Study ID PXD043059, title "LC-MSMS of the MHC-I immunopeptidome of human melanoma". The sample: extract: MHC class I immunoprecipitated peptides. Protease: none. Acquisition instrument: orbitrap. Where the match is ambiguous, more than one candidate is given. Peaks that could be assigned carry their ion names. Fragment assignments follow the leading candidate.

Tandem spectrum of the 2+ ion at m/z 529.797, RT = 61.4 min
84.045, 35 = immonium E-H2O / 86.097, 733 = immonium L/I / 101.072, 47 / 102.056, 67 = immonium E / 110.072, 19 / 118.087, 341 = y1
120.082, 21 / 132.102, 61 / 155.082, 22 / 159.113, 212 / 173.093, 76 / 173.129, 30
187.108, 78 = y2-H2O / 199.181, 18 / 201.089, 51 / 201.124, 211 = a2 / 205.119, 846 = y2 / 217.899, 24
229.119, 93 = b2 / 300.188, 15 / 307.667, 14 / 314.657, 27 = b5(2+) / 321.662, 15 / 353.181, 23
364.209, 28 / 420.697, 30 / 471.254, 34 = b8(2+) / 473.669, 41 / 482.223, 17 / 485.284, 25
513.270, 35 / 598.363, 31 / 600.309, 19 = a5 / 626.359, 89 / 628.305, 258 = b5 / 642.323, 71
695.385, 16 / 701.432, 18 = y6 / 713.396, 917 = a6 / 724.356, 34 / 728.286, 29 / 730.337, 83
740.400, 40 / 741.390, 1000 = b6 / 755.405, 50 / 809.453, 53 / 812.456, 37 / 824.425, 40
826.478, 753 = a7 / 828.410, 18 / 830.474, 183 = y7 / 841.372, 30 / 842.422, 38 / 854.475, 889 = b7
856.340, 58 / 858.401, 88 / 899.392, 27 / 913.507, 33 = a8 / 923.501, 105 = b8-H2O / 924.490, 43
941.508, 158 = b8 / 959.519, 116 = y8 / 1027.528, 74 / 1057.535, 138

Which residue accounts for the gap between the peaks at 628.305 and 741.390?
For a gap of 113.085, the match is leucine or isoleucine (L/I), with residue mass 113.084.

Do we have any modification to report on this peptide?
No reportable modification.

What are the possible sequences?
{"VEERNLLSV": "99%"}

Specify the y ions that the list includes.
y1, y2, y6, y7 and y8.

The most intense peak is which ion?
You are looking at b6 at m/z 741.390, which corresponds to the first 6 residues (VEERNL), charge 1+.

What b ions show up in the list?
b2, b5, b6, b7 and b8.

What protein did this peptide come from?
14-3-3 protein epsilon (YWHAE, P62258), residues 39 to 47.